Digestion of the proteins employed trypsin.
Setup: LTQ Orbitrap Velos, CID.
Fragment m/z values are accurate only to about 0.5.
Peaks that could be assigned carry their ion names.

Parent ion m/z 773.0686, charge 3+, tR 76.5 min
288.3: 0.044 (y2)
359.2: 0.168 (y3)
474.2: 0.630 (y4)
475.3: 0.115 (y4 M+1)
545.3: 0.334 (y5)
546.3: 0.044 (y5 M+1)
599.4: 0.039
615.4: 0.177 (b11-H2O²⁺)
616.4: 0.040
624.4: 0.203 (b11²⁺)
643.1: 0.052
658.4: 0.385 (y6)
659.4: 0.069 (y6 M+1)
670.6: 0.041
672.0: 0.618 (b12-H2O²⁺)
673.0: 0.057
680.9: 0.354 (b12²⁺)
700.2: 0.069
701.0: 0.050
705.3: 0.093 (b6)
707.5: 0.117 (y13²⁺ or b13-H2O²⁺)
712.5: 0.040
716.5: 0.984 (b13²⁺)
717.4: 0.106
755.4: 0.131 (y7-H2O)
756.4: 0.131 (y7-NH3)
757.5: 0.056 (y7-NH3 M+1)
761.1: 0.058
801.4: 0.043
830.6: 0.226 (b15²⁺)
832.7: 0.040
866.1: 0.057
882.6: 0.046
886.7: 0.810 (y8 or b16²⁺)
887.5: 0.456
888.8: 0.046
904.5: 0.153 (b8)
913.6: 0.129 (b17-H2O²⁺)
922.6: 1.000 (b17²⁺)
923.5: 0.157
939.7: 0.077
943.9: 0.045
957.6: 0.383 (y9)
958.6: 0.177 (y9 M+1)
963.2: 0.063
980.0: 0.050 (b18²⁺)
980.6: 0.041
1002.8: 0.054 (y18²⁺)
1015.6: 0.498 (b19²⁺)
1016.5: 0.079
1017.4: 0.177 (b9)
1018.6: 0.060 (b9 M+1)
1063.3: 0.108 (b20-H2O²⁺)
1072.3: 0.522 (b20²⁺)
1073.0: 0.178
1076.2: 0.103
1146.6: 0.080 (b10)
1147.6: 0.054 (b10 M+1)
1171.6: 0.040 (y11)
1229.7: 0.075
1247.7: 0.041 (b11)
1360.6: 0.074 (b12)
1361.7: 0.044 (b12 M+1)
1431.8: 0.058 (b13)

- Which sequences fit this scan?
  SLIM(ox)EDAQIETLALDIADALR - very high